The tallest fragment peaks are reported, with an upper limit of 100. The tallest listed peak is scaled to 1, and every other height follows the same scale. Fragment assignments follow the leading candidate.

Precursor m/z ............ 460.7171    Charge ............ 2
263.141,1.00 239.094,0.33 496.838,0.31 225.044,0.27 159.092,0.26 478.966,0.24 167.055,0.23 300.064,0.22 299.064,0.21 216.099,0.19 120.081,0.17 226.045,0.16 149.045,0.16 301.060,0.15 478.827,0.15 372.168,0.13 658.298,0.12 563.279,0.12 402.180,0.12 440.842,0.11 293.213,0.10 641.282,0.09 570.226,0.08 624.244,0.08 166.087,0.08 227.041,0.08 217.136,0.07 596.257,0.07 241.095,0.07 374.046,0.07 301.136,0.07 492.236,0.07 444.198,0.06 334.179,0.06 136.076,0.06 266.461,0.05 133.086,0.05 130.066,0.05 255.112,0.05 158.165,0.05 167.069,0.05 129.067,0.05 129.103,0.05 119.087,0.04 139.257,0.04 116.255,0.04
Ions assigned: 166.09 [y1 +F]; 263.14 [y2 +P]; 334.18 [y3 +A]; 216.10 [b2 +TN]; 402.18 [b3 +W]; 658.30 [b6 +ANA]; 372.17 [int NWA]; 120.08 [F immonium]; 159.09 [W immonium]
Possible sequences: {"TNWANAPF": "high, 98%"}
Mods: none
Calculated mass: 919.4188 Da
Precursor error: +0.9 ppm
Explained intensity: 34%
Cleavages seen: 5 of 7
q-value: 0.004
Measured neutral mass: 919.420 Da

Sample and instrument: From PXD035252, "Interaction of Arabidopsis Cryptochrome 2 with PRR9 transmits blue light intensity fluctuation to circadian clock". Taxonomy: Arabidopsis thaliana. Experimental condition: genotype: PRR9:PRR9-GFP transgenic; material: seedlings; treatment: blue light 40 µmol m-2 s-1; time: 5 h blue light from ZT0 (ZT5); medium: MS medium with 3% sucrose; extract: GFP-Trap immunoprecipitation of PRR9-GFP, on-bead trypsin digest. Protease for the digest: trypsin. Spectra from Orbitrap Fusion Lumos, fragmentation method HCD.